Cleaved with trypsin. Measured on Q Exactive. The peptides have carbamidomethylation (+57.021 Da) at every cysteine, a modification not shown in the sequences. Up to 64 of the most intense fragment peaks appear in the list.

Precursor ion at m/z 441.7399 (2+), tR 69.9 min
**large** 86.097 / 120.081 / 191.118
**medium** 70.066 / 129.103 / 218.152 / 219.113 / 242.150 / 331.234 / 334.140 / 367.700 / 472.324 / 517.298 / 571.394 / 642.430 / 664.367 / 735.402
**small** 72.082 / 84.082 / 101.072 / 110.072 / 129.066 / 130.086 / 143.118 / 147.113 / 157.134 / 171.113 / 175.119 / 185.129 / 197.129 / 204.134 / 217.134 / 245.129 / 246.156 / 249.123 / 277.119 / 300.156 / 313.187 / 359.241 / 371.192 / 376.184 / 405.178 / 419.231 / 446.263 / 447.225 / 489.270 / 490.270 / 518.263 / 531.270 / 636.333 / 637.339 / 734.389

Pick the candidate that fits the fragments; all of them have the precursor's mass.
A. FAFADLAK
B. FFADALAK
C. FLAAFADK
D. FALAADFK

A; FAFADLAK.

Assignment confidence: 99%
Annotation: 120.081 is Imm-F; 86.097 is Imm-L/I; 191.118 is a2+; 219.113 is b2+; 664.367 is y6+; 334.140 is internal FAD; 735.402 is y7+; 517.298 is y5+; 129.103 is y1-H2O+; 218.152 is y2+; 331.234 is y3+; 147.113 is y1+; 84.082 is Imm-K-NH3; 446.263 is y4+; 185.129 is internal LA; 130.086 is y1-NH3+; 300.156 is internal ADL; 157.134 is internal LA-CO; 447.225 is internal FADL; 405.178 is internal AFAD; 371.192 is internal ADLA